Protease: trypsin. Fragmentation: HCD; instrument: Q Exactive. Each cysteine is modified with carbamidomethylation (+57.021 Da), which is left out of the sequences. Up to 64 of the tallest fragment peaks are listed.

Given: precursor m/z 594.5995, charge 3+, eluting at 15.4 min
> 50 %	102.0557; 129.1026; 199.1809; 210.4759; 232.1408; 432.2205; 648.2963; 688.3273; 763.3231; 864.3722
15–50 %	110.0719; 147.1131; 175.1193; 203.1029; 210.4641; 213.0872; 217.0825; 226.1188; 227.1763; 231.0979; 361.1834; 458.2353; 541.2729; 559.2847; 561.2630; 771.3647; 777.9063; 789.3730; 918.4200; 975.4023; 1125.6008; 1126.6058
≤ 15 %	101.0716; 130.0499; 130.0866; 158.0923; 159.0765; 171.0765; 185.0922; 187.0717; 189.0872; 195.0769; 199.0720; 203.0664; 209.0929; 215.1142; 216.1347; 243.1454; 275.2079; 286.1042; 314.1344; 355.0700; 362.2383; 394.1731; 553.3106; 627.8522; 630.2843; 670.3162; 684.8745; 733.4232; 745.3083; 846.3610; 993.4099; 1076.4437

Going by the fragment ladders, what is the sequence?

Precursor (3+) at m/z 594.5995: neutral mass 1780.777 Da.

The y series is read from the C-terminus and starts from water plus a proton (19.018):
y1 175.1193: +156.1015 = R
y2 232.1408: +57.0215 = G
y3 361.1834: +129.0426 = E
y4 432.2205: +71.0371 = A
y5 561.2630: +129.0425 = E
y6 648.2963: +87.0333 = S
y7 763.3231: +115.0268 = D
y8 864.3722: +101.0491 = T
y9 993.4099: +129.0377 = E
Remaining mass between the last y ion and MH+: 788.37 = a gap of unknown composition

The b-ion series, read from the N-terminus, with a start of 1.007 (one proton):
b? 243.1454: +242.1381 = a gap that fits E + L/I, or K + N (order open)
b? 458.2353: +215.0899 = a gap that fits N + T, or Q + S (order open)
b? 559.2847: +101.0494 = T
b? 688.3273: +129.0426 = E
b? 789.3730: +101.0457 = T
b? 918.4200: +129.0470 = E

These singly charged ions give only part of the sequence: {242.1381}{215.0899}TETETDSEAEGR.

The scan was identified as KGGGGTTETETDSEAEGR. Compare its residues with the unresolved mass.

KGG accounts for the 242.1381 gap (calc. 242.138).
GGT accounts for the 215.0899 gap (calc. 215.091).
The whole peptide comes to 1780.771 Da, against 1780.777 measured.

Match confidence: confident, 99%
Fragment matches: E immonium 102.06, y(1)-NH3 158.09, internal GT 159.08, y(1) 175.12, internal TT-H2O 185.09, internal EG 187.07, internal TD-CO 189.09, internal TD-H2O 199.07, internal DS 203.07, internal TT 203.10, internal TE-H2O 213.09, y(2)-NH3 215.11, internal TD 217.08, b(3)-NH3 226.12, internal TE 231.10, y(2) 232.14, b(3) 243.15, y(3) 361.18, y(4) 432.22, b(6) 458.24, b(7)-H2O 541.27, b(7) 559.28, y(5) 561.26, y(6)-H2O 630.28, y(6) 648.30, b(8)-H2O 670.32, b(8) 688.33, y(7)-H2O 745.31, y(7) 763.32, b(9)-H2O 771.36, b(9) 789.37, y(8)-H2O 846.36, y(8) 864.37, b(10) 918.42, y(9)-H2O 975.40, y(9) 993.41, y(10)-H2O 1076.44